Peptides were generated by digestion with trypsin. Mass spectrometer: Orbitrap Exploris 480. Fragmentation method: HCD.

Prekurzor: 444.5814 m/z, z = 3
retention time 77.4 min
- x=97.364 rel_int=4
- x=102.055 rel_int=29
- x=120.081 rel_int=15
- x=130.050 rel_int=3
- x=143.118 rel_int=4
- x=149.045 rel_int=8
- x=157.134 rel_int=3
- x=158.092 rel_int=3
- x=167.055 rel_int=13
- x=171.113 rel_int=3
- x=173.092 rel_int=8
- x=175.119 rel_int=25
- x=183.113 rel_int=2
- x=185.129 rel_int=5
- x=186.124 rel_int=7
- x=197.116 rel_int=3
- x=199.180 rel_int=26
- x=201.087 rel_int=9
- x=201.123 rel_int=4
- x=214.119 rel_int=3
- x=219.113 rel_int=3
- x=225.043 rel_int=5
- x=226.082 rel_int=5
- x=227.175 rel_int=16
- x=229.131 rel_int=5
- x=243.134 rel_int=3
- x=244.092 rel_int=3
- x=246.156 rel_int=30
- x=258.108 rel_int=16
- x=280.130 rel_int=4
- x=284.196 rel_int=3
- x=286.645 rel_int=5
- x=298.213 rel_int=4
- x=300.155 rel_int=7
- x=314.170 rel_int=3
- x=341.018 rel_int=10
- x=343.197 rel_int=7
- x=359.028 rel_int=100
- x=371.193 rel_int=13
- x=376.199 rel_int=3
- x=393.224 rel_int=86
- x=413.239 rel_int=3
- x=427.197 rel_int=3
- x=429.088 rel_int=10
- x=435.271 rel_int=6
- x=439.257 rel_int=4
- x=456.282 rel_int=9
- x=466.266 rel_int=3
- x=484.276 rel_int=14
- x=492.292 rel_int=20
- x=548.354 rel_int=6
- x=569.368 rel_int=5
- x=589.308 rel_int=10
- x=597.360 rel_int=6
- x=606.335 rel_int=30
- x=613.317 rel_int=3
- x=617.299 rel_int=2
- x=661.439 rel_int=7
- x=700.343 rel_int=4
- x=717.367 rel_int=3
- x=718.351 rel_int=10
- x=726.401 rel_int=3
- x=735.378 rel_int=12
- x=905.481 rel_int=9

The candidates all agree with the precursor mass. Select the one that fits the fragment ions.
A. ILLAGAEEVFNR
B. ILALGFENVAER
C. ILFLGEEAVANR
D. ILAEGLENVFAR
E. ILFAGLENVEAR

Answer: D (ILAEGLENVFAR).

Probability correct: 0.99
Fragment ions: {"y1": 175.119, "y2": 246.156, "y3": 393.224, "y3 2+": 197.116, "y4": 492.292, "y5": 606.335, "y6": 735.378, "y8": 905.481, "b2": 227.175, "b3": 298.213, "b5": 484.276, "b6": 597.360, "b7": 726.401, "y1-NH3": 158.092, "y2-NH3": 229.131, "y3-NH3": 376.199, "y5-NH3": 589.308, "y6-H2O": 717.367, "y6-NH3": 718.351, "b5-H2O": 466.266, "a2": 199.180, "a5": 456.282, "a6": 569.368, "int(GL-CO)": 143.118, "int(LA-CO)": 157.134, "int(GL)": 171.113, "int(AE-CO)": 173.092, "int(LA)": 185.129, "int(NV-CO)": 186.124, "int(AE)": 201.087, "int(NV)": 214.119, "int(FA)": 219.113, "int(EN-H2O)": 226.082, "int(LE)": 243.134, "int(EN)": 244.092, "int(AEG)": 258.108, "int(EGL)": 300.155, "int(LAE)": 314.170, "int(LAEG)": 371.193, "imm(E)": 102.055, "imm(F)": 120.081}